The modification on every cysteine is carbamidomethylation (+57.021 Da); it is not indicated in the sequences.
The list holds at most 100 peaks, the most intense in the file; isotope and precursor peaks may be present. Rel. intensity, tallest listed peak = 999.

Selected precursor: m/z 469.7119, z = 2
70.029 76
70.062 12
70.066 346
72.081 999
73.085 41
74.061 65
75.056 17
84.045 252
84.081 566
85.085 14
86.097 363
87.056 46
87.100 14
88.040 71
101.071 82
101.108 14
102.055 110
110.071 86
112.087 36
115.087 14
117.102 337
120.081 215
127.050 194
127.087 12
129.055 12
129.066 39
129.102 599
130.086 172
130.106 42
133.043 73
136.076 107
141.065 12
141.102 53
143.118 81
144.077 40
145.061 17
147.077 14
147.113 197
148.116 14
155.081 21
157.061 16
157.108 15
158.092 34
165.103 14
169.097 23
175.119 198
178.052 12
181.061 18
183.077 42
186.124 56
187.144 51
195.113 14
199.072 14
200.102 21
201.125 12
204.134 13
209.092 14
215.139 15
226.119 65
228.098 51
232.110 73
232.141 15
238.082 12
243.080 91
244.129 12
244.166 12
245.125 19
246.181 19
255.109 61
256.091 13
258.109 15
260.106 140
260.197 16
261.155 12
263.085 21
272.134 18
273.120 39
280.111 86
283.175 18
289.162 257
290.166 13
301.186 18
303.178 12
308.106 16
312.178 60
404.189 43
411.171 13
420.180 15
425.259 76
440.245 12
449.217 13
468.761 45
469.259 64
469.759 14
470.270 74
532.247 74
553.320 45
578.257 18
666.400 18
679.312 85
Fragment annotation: 72.08 V immonium, 289.16 y2, 84.05 Q-NH3 immonium, 120.08 F immonium, 175.12 y1, 260.11 b2, 679.31 y5, 101.07 Q immonium, 532.25 y4, 133.04 C(cam) immonium, 232.11 a2, 88.04 D immonium, 87.06 N immonium, 404.19 y3, 73.09 V immonium iso1, 112.09 R-NH3 immonium, 158.09 y1-NH3, 272.13 y2-NH3, 157.11 y1-H2O, 420.18 y6^2, 290.17 y2 iso1, 411.17 y6-H2O^2
Call: VCFQDNR
Estimated confidence: near certain
Modified residues: only the fixed ones | Calculated mass: 937.4076 Da | Bond coverage: 6 of 6 | Species: Homo sapiens | Order not shown by the fragments: none

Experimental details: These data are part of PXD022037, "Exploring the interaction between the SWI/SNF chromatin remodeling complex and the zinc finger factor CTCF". Sample origin: Homo sapiens. Recorded for this sample: strain: WiT49; material: cell lysate immunoprecipitate; genotype: CTCF overexpression; treatment: anti-CTCF immunoprecipitation; lysate pretreatment: none. The proteins underwent trypsin digestion. How were the spectra acquired? On Q Exactive HF, using HCD.